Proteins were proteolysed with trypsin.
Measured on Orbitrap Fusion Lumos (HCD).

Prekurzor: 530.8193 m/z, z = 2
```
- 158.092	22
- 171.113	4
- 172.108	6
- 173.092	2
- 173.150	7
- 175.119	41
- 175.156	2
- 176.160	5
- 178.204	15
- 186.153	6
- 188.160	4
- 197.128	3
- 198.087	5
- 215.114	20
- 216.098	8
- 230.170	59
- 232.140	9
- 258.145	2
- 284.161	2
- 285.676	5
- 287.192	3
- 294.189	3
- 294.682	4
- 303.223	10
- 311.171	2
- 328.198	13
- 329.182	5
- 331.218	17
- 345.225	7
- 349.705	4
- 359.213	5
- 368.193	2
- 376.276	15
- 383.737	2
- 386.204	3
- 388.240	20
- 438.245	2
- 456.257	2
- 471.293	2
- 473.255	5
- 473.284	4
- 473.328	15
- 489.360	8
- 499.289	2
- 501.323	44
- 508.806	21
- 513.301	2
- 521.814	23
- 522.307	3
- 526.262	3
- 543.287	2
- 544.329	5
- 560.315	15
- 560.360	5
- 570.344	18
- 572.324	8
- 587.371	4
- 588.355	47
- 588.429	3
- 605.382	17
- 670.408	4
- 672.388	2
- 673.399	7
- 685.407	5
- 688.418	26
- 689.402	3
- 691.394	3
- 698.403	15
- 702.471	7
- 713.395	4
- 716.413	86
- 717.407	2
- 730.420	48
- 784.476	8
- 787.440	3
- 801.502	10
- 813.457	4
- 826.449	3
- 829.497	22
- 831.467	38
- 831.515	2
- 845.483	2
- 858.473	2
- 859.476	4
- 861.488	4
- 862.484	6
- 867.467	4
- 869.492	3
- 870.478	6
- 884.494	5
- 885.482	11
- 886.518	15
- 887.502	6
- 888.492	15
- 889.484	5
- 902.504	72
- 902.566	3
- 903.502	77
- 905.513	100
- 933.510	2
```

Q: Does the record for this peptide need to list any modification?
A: Yes. To report: a TMT 6/10/11-plex tag on the N-terminus.

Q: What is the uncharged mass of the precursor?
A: Neutral mass: 1059.624 Da; formula: (m/z − 1.00728) × 2.

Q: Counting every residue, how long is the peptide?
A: Its length is 8 residues.

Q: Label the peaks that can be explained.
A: 158.09 y1-NH3, 171.11 int(GL), 175.12 y1, 198.09 int(SQ-H2O), 215.11 y2-NH3, 216.10 int(SQ), 230.17 intact tag, 232.14 y2, 258.15 int(GLS), 303.22 a1, 311.17 int(LSQ-H2O), 328.20 y3-NH3, 329.18 int(LSQ), 331.22 b1, 345.23 y3, 386.20 int(GLSQ), 388.24 b2, 456.26 y4-NH3, 473.28 y4, 473.33 a3, 501.32 b3, 521.81 parent-H2O^2, 522.31 parent-NH3^2, 543.29 y5-NH3, 560.32 y5, 560.36 a4, 570.34 b4-H2O, 588.36 b4, 673.40 y6, 688.42 a5, 698.40 b5-H2O, 713.40 y7-NH3, 716.41 b5, 730.42 y7, 801.50 a6, 829.50 b6, 869.49 b7-NH3, 886.52 b7

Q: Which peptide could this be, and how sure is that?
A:
* [+229.1629]-TGLSQLGR - 99%